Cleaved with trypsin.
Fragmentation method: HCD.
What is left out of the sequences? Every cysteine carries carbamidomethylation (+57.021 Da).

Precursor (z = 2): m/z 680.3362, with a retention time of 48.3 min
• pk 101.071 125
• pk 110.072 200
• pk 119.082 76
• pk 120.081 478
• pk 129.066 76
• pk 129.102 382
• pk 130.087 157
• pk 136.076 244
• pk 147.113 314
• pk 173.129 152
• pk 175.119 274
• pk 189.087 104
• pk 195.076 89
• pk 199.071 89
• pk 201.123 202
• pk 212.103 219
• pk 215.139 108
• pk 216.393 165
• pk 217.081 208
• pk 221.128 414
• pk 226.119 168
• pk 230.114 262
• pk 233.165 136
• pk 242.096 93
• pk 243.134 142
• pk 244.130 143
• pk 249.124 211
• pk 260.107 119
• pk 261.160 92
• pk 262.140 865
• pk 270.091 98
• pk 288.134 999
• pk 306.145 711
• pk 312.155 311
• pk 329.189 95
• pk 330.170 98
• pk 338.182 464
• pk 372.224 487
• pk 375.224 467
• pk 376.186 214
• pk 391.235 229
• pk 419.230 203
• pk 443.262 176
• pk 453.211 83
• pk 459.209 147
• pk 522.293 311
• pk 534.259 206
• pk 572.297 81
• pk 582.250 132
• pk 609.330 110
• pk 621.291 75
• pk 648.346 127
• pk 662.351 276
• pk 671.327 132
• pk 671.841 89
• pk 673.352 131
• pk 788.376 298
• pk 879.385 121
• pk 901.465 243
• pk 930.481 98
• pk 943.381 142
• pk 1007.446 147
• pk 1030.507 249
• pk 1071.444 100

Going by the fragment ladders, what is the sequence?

The precursor appears at m/z 680.3362 with charge 2+; its neutral mass is 1358.658 Da.

The y series goes from the C-terminus, and its starting value is water plus a proton (19.018):
y1 147.113: +128.095 = K
y3 372.224: +225.111 = a mass that would fit P + Q
y4 443.262: +71.038 = A
y6 673.352: +230.090 = a mass that would fit E + T, or M + V
y8 901.465: +228.113 = a mass that would fit D + L/I, or E + V, or M + P
y9 1030.507: +129.042 = E
Step from the last y ion to MH+: 329.16 = an unassigned stretch

b ions, from the N-terminus, starting at a proton (1.007):
b2 217.081: +216.074 = a mass that would fit D + T, or E + S
b3 330.170: +113.089 = L/I
b4 459.209: +129.039 = E
b5 572.297: +113.088 = L/I
b7 788.376: +216.079 = a mass that would fit D + T, or E + S

The complement of y 673.352 lies 115.02 from b 572.297: D
The complement of y 673.352 lies 101.06 from b 788.376: T
The complement of y 443.262 lies 129.03 from b 788.376: E

That gives [216.074]LELDTEA[225.111]K; these steps do not settle the rest. Read L as L or I.

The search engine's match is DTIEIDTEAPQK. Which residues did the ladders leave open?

216.074 Da is DT, whose residues add up to 216.075.
225.111 Da is PQ, whose residues add up to 225.111.
Calculated mass 1358.657 Da; observed 1358.658 Da.

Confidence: high, 99%
Peaks accounted for:
101.071,immonium Q
129.102,y1-H2O
130.087,y1-NH3
147.113,y1
189.087,a2
199.071,b2-H2O
217.081,b2
312.155,b3-H2O
330.170,b3
372.224,y3
443.262,y4
459.209,b4
572.297,b5
671.327,parent-H2O^2
673.352,y6
788.376,b7
901.465,y8
1030.507,y9